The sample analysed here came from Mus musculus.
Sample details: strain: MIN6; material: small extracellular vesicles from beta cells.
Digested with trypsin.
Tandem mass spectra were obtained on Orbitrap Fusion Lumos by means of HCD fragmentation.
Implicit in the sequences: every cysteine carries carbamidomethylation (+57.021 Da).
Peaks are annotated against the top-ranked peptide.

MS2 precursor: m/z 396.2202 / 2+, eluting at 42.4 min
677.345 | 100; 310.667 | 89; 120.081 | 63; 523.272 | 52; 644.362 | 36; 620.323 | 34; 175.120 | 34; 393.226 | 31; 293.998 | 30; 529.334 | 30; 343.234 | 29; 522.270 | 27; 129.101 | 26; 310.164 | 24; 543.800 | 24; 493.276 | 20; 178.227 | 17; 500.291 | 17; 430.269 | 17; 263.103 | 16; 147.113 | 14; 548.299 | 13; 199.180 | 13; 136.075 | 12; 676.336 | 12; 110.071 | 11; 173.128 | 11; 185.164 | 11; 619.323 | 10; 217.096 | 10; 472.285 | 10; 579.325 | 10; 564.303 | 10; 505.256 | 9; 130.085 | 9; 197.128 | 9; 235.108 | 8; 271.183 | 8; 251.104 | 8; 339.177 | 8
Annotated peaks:
ion	m/z
y1	147.11
y3	343.23
y4	430.27
y5	529.33
y6	644.36
b2	263.10
y1-H2O	129.10
y1-NH3	130.09
a2	235.11
imm F	120.08
Proposed sequence: FDVSPVK, high
Chemical formula: C37H58N8O11
Monoisotopic mass: 790.4225 Da
Precursor error: +4.2 ppm
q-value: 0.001
Precursor neutral mass: 790.426 Da
Order taken from the database: P5-V6